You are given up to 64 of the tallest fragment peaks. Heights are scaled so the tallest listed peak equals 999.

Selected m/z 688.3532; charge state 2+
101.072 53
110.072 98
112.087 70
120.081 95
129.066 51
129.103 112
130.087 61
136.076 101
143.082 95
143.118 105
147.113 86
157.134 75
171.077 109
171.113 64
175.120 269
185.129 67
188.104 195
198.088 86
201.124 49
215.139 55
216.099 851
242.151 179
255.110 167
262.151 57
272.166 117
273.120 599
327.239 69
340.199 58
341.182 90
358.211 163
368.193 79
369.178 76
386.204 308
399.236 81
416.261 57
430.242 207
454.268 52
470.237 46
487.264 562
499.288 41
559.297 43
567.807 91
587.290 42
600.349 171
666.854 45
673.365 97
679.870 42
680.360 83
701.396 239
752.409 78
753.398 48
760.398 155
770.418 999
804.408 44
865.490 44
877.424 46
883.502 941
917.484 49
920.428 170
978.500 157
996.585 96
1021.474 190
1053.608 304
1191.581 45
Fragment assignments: y(1) +R at 175.120 | y(4) +GLA at 416.261 | y(7) +GAE at 673.365 | y(8) +S at 760.398 | y(9) +C[Carbamidomethyl] at 920.428 | y(10) +T at 1021.474 | y(12) +GL at 1191.581 | b(2) +LA at 185.129 | b(3) +G at 242.151 | y(4)-NH3 at 399.236 | y(12)-H2O++ at 587.290 | a(2) at 157.134 | immonium R-NH3 at 112.087
Peptide call: LAGLTC[Carbamidomethyl]SGAEGLAR
Conf.: very likely, 90%
Mods: carbamidomethylation on C6 | Theoretical neutral mass: 1374.6925 Da | Mass error: -0.5 ppm | Share of listed intensity explained: 15% | Source protein: Mitochondrial coenzyme A diphosphatase NUDT8 (NUDT8, Q8WV74) | Observed mass: 1374.692 Da | Residues whose order the peaks leave open: L1-A2, G8-E10, G11-A13

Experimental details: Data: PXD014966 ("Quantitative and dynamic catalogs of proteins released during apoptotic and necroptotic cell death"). Taxon: Homo sapiens. The protease here was trypsin. Fragment ions were generated by HCD.